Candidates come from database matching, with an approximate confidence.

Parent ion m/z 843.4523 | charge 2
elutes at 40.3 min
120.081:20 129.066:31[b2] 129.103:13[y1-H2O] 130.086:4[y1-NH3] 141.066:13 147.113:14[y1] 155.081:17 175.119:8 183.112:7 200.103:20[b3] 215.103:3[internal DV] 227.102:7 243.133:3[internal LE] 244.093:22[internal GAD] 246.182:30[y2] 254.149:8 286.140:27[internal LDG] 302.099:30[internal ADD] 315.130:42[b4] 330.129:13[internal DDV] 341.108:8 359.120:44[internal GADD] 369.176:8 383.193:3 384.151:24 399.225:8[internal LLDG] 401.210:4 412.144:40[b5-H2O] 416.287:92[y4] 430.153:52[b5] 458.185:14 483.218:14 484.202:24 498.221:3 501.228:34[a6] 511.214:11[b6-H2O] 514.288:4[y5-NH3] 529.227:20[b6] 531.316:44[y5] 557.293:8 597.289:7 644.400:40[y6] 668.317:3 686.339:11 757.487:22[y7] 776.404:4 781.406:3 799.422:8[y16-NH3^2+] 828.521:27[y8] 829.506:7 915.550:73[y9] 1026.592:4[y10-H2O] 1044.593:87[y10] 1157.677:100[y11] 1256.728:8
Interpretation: AGADDVLESALLDGIVK
P(correct): 0.99
Alternatives: none found
PTMs: none
Precursor mass error: +1.0 ppm
Share of listed intensity explained: 81%
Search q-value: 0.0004
Source protein: Phosphatase 2A Regulatory Subunit A helical domain-containing protein (LMXM_18_0700, E9ARK4)
Position in protein: 539-555
Measured neutral mass: 1684.890 Da

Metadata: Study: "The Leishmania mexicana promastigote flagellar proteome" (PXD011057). Species: Leishmania mexicana MHOM/GT/2001/U1103. Sample conditions: run type: fraction series; time: promastigote stage; material: deflagellated cell bodies; extract: detergent-soluble (1% octylglucoside supernatant); fraction: gel slice 3. Digestion of the proteins employed trypsin. Spectra from Q Exactive.